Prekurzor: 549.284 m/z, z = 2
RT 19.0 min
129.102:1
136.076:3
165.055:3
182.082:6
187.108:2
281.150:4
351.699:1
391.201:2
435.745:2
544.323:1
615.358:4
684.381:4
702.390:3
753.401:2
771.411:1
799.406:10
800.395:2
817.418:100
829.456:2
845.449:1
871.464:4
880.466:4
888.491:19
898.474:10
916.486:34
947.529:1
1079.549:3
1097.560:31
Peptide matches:
  RKASTASDVY (0.99)
Modifications: none; Chemical formula: C46H76N14O17; Matched intensity: 90%; Bonds covered: 5 of 9; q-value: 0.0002; Organism: Homo sapiens; Precursor neutral mass: 1096.553 Da; Stretches of unproven order: R1-T5
Peak identities:
129.102:1 ?
136.076:3 imm(Y)
165.055:3 ?
182.082:6 y1
187.108:2 ?
281.150:4 y2
351.699:1 b7^2
391.201:2 ?
435.745:2 ?
544.323:1 b5
615.358:4 b6
684.381:4 b7-H2O
702.390:3 b7
753.401:2 ?
771.411:1 ?
799.406:10 b8-H2O
800.395:2 b8-NH3
817.418:100 b8
829.456:2 ?
845.449:1 ?
871.464:4 ?
880.466:4 ?
888.491:19 a9
898.474:10 b9-H2O
916.486:34 b9
947.529:1 ?
1079.549:3 ?
1097.560:31 p

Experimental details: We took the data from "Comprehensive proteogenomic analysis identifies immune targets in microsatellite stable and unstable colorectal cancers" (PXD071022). The sample was sourced from Homo sapiens. Experimental condition: material: primary tumor tissue (colon); clinical group: colorectal adenocarcinoma; extract: HLA class I peptides (W6/32 immunoprecipitation). Measurement was carried out with no protease digestion. Tandem mass spectra were obtained on Orbitrap Ascend.